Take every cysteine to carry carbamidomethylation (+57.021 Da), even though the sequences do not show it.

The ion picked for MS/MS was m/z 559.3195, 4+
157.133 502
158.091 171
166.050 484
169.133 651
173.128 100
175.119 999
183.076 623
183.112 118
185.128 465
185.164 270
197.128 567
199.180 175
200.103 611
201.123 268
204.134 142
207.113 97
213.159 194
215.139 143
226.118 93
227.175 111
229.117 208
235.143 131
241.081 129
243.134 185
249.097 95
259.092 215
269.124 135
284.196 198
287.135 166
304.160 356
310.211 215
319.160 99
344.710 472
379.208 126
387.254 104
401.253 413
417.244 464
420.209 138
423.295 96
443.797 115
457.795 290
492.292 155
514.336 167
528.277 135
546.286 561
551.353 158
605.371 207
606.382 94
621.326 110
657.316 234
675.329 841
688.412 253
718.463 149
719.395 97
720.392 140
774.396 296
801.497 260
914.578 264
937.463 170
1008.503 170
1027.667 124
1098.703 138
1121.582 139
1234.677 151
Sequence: AQPVLLQHLLLAYVEEIER (99%)
Precursor error: +0.8 ppm
Intensity explained: 45%
Cleavages seen: 11 of 18
Measured neutral mass: 2233.249 Da
What each peak is: 158.091 y1-NH3+, 175.119 y1+, 183.076 b2-NH3+, 200.103 b2+, 287.135 y2-NH3+, 304.160 y2+, 310.211 int. PVL, 379.208 int. LQH, 417.244 y3+, 423.295 int. PVLL, 492.292 b9-NH3++, 528.277 y4-H2O+, 546.286 y4+, 551.353 int. PVLLQ, 605.371 b6-NH3+, 657.316 y5-H2O+, 675.329 y5+, 688.412 int. PVLLQH, 774.396 y6+, 937.463 y7+, 1008.503 y8+, 1121.582 y9+, 1234.677 y10+

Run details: Digestion protease: trypsin. Tandem mass spectra were obtained by HCD.